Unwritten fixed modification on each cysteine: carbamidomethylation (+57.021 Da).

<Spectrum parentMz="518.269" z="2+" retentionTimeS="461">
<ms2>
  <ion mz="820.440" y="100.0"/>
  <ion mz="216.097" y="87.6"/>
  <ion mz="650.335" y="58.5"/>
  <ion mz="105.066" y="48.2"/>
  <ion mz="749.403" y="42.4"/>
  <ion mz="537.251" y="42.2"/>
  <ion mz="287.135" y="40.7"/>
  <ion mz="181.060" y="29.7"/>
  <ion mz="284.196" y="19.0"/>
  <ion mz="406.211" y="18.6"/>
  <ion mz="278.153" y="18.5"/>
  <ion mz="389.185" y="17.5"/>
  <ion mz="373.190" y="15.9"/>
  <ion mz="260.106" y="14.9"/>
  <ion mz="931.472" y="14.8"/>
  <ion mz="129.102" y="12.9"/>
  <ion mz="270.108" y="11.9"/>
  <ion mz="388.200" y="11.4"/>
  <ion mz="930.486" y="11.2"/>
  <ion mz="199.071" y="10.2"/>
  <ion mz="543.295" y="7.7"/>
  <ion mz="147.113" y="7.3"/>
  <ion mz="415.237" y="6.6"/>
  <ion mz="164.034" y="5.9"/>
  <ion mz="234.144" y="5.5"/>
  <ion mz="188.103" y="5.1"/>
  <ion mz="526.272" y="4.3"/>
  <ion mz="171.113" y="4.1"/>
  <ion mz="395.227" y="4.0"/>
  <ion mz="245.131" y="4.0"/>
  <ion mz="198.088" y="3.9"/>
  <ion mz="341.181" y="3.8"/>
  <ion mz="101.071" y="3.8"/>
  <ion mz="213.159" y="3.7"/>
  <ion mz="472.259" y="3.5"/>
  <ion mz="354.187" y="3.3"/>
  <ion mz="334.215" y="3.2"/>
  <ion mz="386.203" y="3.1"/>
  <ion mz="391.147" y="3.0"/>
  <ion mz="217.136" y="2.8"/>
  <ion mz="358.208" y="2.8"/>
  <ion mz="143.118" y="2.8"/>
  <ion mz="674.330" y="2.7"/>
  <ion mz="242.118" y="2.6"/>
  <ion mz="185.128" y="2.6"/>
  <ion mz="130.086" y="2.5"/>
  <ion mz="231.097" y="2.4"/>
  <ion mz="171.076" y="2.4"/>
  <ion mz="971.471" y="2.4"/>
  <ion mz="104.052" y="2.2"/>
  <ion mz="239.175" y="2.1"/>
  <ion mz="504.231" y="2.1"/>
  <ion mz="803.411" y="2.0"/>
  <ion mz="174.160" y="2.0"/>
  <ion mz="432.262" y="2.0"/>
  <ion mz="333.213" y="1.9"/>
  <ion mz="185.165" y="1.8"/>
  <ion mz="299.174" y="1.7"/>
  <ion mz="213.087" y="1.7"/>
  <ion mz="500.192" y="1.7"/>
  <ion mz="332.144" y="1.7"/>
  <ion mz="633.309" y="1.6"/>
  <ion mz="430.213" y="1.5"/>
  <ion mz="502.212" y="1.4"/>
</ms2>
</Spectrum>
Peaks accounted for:
Imm-Q 101.07
Imm-M 104.05
y1-H2O+ 129.10
y1-NH3+ 130.09
internal AV-CO 143.12
y1+ 147.11
internal AV 171.11
internal VL-CO 185.17
a2+ 188.10
b2-H2O+ 198.09
b2-NH3+ 199.07
internal VL 213.16
b2+ 216.10
internal LM-CO 217.14
internal LM 245.13
internal MQ 260.11
b3-NH3+ 270.11
y2+ 278.15
internal AVL 284.20
b3+ 287.14
a4+ 358.21
internal LMQ 373.19
b4+ 386.20
y3-H2O+ 388.20
y3-NH3+ 389.19
internal MQM 391.15
y3+ 406.21
internal AVLM 415.24
internal VLMQ 472.26
internal LMQM 504.23
y4+ 537.25
y5-NH3+ 633.31
y5+ 650.34
y6+ 749.40
y7-NH3+ 803.41
y7+ 820.44
y8-NH3+ 931.47
Match: SQAVLMQMK
Certainty: 99%
Modified residues: none | Elemental formula: C43H78N12O13S2 | Calculated monoisotopic mass: 1034.5253 Da | Bonds covered: 7 of 8 | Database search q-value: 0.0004 | Observed mass: 1034.523 Da | Stretches of unproven order: S1-Q2

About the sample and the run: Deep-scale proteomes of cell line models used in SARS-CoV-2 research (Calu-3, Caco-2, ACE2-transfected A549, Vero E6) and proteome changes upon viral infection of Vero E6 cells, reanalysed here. Proteins were cut into peptides with trypsin. Data were collected on Orbitrap Fusion Lumos.